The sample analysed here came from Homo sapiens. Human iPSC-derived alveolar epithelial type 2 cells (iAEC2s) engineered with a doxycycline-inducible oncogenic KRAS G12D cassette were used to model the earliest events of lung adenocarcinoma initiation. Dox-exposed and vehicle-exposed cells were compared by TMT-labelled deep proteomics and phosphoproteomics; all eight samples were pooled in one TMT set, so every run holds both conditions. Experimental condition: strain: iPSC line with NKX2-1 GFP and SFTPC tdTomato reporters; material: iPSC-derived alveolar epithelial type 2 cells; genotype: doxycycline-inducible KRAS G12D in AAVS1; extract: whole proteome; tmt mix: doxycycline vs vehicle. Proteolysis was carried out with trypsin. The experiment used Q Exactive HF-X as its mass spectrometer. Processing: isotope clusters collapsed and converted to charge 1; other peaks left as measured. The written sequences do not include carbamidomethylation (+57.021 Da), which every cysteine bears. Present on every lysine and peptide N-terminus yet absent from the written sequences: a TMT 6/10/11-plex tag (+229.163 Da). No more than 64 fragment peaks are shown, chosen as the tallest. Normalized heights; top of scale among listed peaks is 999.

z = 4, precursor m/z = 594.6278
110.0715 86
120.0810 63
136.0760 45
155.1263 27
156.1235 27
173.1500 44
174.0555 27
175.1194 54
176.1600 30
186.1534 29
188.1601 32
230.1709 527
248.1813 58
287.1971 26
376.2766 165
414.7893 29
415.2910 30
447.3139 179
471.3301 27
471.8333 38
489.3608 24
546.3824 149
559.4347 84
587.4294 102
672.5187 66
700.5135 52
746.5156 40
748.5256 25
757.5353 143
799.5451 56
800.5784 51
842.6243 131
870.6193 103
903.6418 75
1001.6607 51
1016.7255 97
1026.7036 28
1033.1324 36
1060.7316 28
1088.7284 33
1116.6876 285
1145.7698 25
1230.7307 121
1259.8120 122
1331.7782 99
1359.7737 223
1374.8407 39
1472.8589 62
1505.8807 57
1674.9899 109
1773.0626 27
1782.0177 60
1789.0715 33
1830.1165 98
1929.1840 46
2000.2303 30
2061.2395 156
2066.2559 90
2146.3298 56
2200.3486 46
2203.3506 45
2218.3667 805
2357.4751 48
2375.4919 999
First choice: KLGLMDNEIKVAK
Posterior probability: 99%
Elemental formula: C96[13C]16H195N21[15N]4O27S | Monoisotopic mass: 2374.4793 Da | Intensity explained: 63% | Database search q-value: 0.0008 | From protein: Tumor necrosis factor receptor superfamily member 10B (TNFRSF10B, O14763) | Position in protein: 360-372 | Species: Homo sapiens
Fragment matches:
110.0715 86 unassigned
120.0810 63 unassigned
136.0760 45 unassigned
155.1263 27 unassigned
156.1235 27 unassigned
173.1500 44 unassigned
174.0555 27 unassigned
175.1194 54 unassigned
176.1600 30 unassigned
186.1534 29 unassigned
188.1601 32 unassigned
230.1709 527 cleaved tag
248.1813 58 unassigned
287.1971 26 unassigned
376.2766 165 y_1
414.7893 29 unassigned
415.2910 30 unassigned
447.3139 179 y_2
471.3301 27 unassigned
471.8333 38 unassigned
489.3608 24 unassigned
546.3824 149 y_3
559.4347 84 a_1
587.4294 102 b_1
672.5187 66 a_2
700.5135 52 b_2
746.5156 40 unassigned
748.5256 25 unassigned
757.5353 143 b_3
799.5451 56 unassigned
800.5784 51 unassigned
842.6243 131 a_4
870.6193 103 b_4
903.6418 75 y_4
1001.6607 51 b_5
1016.7255 97 y_5
1026.7036 28 unassigned
1033.1324 36 unassigned
1060.7316 28 unassigned
1088.7284 33 unassigned
1116.6876 285 b_6
1145.7698 25 y_6
1230.7307 121 b_7
1259.8120 122 y_7
1331.7782 99 a_8
1359.7737 223 b_8
1374.8407 39 y_8
1472.8589 62 b_9
1505.8807 57 y_9
1674.9899 109 unassigned
1773.0626 27 unassigned
1782.0177 60 unassigned
1789.0715 33 y_12
1830.1165 98 b_10
1929.1840 46 b_11
2000.2303 30 b_12
2061.2395 156 unassigned
2066.2559 90 unassigned
2146.3298 56 unassigned
2200.3486 46 unassigned
2203.3506 45 unassigned
2218.3667 805 unassigned
2357.4751 48 unassigned
2375.4919 999 precursor